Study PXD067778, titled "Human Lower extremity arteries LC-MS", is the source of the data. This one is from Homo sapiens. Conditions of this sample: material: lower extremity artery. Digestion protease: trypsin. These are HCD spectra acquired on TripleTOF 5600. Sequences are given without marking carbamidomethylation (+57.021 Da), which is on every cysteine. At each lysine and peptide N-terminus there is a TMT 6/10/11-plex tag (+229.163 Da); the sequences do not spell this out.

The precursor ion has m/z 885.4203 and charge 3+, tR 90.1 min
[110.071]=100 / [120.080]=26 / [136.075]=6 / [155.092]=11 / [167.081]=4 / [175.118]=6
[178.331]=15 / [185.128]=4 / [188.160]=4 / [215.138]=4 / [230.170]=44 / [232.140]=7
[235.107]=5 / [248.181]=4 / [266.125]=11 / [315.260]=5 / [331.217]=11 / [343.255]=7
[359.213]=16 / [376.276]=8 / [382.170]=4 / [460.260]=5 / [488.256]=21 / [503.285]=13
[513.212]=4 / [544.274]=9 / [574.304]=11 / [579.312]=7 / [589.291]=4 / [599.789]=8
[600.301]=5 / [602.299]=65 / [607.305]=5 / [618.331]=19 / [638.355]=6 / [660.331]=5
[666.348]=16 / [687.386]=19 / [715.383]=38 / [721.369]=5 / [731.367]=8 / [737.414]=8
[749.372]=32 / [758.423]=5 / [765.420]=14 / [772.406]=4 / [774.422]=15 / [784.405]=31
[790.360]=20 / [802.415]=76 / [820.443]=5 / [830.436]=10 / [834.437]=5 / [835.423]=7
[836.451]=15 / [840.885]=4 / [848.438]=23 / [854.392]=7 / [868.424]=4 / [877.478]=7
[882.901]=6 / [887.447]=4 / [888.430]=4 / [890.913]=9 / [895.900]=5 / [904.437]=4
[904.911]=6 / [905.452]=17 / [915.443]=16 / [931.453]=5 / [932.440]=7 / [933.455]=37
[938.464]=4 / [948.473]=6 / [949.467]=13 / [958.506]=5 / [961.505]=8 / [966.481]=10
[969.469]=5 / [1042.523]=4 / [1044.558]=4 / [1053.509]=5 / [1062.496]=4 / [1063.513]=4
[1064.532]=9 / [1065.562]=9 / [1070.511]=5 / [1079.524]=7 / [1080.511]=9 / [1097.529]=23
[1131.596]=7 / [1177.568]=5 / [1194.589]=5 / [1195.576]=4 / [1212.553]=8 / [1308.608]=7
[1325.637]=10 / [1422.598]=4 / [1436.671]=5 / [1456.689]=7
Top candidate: EENLSMHQMLDQTLLELNNM + a sodium ion in place of a proton (+21.982 Da) (site open)
How sure: 90%
Annotated peaks:
- 110.071: Imm-H
- 215.138: int TL
- 230.170: tag ion
- 266.125: int HQ
- 331.217: a1
- 359.213: b1
- 460.260: a2
- 488.256: b2
- 574.304: a3
- 599.789: b8^2+
- 602.299: b3
- 687.386: a4
- 715.383: b4
- 774.422: a5
- 784.405: b5-18
- 802.415: b5
- 868.424: y7
- 915.443: b6-18
- 933.455: b6
- 969.469: y8
- 1042.523: a7
- 1070.511: b7
- 1079.524: y9-18
- 1097.529: y9
- 1212.553: y10
- 1308.608: y11-17
- 1325.637: y11
- 1456.689: y12